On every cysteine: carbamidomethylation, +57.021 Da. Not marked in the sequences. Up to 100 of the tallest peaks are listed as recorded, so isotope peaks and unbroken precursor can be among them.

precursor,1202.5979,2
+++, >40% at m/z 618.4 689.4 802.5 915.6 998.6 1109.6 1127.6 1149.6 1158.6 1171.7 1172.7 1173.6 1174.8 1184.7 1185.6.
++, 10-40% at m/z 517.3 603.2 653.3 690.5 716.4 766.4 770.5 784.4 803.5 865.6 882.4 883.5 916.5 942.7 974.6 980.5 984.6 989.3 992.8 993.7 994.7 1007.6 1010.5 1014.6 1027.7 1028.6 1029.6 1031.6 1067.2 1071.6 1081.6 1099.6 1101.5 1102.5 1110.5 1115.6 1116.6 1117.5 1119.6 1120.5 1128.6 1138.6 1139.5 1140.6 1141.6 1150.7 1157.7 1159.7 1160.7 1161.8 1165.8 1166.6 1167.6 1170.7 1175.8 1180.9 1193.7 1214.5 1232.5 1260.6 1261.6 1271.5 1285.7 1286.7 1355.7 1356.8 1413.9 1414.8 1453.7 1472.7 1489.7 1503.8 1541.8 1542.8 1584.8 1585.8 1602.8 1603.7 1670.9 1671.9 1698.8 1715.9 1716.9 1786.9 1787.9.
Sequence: EM(ox)TQDIEQQLGSLILATDINR 90%
Mods: oxidation on M2 | Molecular formula: C100H170N28O38S | Monoisotopic mass: 2403.1952 Da | Bonds covered: 12 of 20 | Neutral mass: 2403.181 Da
Peak labels:
* 517.3 = y4
* 603.2 = b5-H2O
* 618.4 = y5
* 689.4 = y6
* 690.5 = y6 13C
* 716.4 = b6-H2O
* 784.4 = y7-H2O
* 802.5 = y7
* 803.5 = y7 13C
* 915.6 = y8
* 916.5 = y8 13C
* 1028.6 = y9
* 1029.6 = y9 13C
* 1101.5 = b9-H2O
* 1102.5 = b9-NH3
* 1115.6 = y10
* 1116.6 = y10 13C
* 1119.6 = b9
* 1120.5 = b9 13C
* 1172.7 = y11
* 1173.6 = y11 13C
* 1193.7 = prec-H2O++
* 1214.5 = b10-H2O
* 1232.5 = b10
* 1271.5 = b11-H2O
* 1285.7 = y12
* 1286.7 = y12 13C
* 1413.9 = y13
* 1472.7 = b13-NH3
* 1489.7 = b13
* 1541.8 = y14
* 1542.8 = y14 13C
* 1584.8 = b14-H2O
* 1602.8 = b14
* 1603.7 = b14 13C
* 1670.9 = y15
* 1671.9 = y15 13C
* 1698.8 = b15-NH3
* 1715.9 = b15
* 1716.9 = b15 13C
* 1786.9 = b16
* 1787.9 = b16 13C

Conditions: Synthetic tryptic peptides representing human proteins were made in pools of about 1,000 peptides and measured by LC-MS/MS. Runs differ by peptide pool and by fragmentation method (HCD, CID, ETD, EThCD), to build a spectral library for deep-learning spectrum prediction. Sample conditions: run type: standard; material: synthetic tryptic peptide pool. Peptides were fragmented with CID and the spectra were recorded on Orbitrap Fusion ETD. Fragment masses are of low resolution, good to about 0.5 m/z. Material: synthetic peptides.